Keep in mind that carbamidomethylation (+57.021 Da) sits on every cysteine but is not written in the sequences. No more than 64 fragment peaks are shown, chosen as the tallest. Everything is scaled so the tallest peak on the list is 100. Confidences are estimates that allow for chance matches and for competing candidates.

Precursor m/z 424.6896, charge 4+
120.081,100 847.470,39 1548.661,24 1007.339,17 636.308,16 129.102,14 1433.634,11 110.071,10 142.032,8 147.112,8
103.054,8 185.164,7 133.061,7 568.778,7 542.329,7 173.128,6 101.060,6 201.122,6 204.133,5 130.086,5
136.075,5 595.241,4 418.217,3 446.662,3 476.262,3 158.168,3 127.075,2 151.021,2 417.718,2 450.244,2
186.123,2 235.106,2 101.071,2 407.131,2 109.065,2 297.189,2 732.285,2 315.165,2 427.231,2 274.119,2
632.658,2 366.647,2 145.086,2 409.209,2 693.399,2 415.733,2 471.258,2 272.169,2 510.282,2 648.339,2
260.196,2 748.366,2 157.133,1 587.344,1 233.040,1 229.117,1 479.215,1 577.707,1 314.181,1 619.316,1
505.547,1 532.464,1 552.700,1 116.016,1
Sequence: FDCHYCRDPLQGK
Match confidence: 99%
Elemental formula: C72H106N22O22S2; Calculated monoisotopic mass: 1694.7293 Da; Backbone bonds with an ion: 6 of 12; Source protein: Four and a half LIM domains protein 1 (FHL1, Q13642); Protein positions: 5-17
Identified fragments: 101.071 -> immonium Q, 110.071 -> immonium H, 120.081 -> immonium F, 129.102 -> y1-H2O, 130.086 -> y1-NH3, 136.075 -> immonium Y, 147.112 -> y1, 186.123 -> y2-H2O, 204.133 -> y2, 235.106 -> a2, 314.181 -> y3-H2O, 315.165 -> y3-NH3, 542.329 -> y5, 568.778 -> y9²⁺, 577.707 -> b8²⁺, 1433.634 -> y11, 1548.661 -> y12

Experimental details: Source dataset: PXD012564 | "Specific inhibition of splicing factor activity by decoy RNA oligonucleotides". Material from Homo sapiens was analysed. Sample conditions: strain: HEK293; material: nuclear extract; extract: biotinylated RNA oligonucleotide pull-down. For digestion, trypsin was used. Data acquired on Q Exactive. The peak lists were processed by MaxQuant, which moves fragments of known charge to their 1+ m/z.